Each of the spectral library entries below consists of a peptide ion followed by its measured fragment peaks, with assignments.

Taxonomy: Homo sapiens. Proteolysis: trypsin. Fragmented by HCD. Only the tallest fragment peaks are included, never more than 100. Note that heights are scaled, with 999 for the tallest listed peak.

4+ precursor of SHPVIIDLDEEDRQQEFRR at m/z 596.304
102.055	20	imm(E)
110.072	61	imm(H)
120.081	68	imm(F)
122.072	11	?
136.076	20	?
152.082	36	?
166.061	62	?
167.093	65	?
169.134	253	internal PV-28
175.119	121	y1
178.054	10	?
179.093	48	?
180.077	23	?
190.061	17	?
195.088	85	?
197.104	120	a2
197.129	236	internal PV
199.181	10	?
207.088	41	b2-18
207.113	32	?
208.072	188	?
225.098	957	b2
239.648	23	y3^2
240.098	56	?
310.212	106	internal PVI
322.152	10	b3
340.521	24	y7^3
356.070	10	?
357.068	29	?
360.670	35	?
387.167	25	?
421.220	19	b4
423.297	22	internal PVII
456.188	17	?
464.893	52	y10^3
474.199	29	?
510.279	76	y7^2
534.305	24	b5
538.325	33	internal PVIID
540.278	41	y17^4
540.930	48	y12^3
567.792	17	y8^2
574.542	35	y18^4
574.794	48	y18^4 isotope
579.270	27	y13^3
616.967	38	y14^3
623.283	10	?
644.374	20	?
654.661	82	y15^3
654.996	128	y15^3 isotope
687.684	38	y16^3
688.019	67	y16^3 isotope
696.836	64	y10^2
714.031	34	?
714.364	57	?
720.035	999	y17^3
720.336	167	?
745.838	20	y11-17^2
754.349	38	y11^2
762.416	18	b7
766.438	23	?
790.854	10	?
801.887	17	y12-18^2
802.383	19	y12-17^2
807.368	50	?
810.891	65	y12^2
846.894	20	?
859.402	31	y13-18^2
859.895	40	y13-17^2
868.405	122	y13^2
903.437	30	?
915.942	45	y14-18^2
924.946	138	y14^2
961.482	15	?
963.977	10	?
972.483	80	y15-18^2
981.489	154	y15^2
981.990	206	y15^2 isotope
992.995	22	?
1022.020	18	y16-18^2
1031.023	62	y16^2
Confidence: 99%